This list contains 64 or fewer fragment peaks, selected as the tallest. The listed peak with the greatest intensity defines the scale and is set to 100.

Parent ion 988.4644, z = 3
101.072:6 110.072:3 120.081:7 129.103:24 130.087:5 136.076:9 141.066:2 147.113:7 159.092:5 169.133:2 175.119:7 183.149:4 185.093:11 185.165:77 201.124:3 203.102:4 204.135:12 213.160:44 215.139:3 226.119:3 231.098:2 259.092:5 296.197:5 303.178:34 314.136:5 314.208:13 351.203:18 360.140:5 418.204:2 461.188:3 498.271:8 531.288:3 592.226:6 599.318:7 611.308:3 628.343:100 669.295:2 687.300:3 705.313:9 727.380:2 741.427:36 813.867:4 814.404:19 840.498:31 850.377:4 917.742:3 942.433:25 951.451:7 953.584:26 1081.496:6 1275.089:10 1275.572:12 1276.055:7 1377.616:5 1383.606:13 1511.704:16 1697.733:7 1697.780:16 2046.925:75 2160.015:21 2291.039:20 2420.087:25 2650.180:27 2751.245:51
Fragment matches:
147.113  y1 +K
204.135  y2 +G
351.203  y3 +F
498.271  y4 +F
599.318  y5 +T
727.380  y6 +Q
814.404  y7 +S
1383.606  y12
1511.704  y13 +K
813.867  y14^2 +D
1697.780  y15 +A
942.433  y16^2 +W
2046.925  y17 +Y
2160.015  y18 +I
2291.039  y19 +M
2420.087  y20 +E
2650.180  y22 +TE
2751.245  y23 +T
917.742  y23^3
213.160  b2 +VL
314.208  b3 +T
129.103  y1-18
130.087  y1-17
296.197  b3-18
185.165  a2
185.093  int. TT-18
203.102  int. TT
215.139  int. LT
231.098  int. TE
259.092  int. EE
360.140  int. TEE
461.188  int. TTEE
101.072  Imm-Q
110.072  Imm-H
120.081  Imm-F
136.076  Imm-Y
159.092  Imm-W
Candidate peptides:
1. VLTTEEMIYWADKSDETHSQTFFGK: 99%
Chemical formula: C133H195N31O44S; Monoisotopic mass: 2962.3695 Da; Error: +0.6 ppm; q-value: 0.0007; Organism: Trypanosoma brucei; Observed mass: 2962.371 Da; Stretches of unproven order: V1-L2, T4-E5, S14-H18

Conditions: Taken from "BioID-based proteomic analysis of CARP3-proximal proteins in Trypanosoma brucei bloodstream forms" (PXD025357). Organism: Trypanosoma brucei. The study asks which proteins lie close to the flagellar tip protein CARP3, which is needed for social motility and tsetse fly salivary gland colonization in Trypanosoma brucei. Recorded for this sample: material: cells; time: bloodstream form. Digest: trypsin. Instrument of acquisition: Q Exactive. Fragment peaks have been charge-reduced to 1+ wherever their charge could be determined.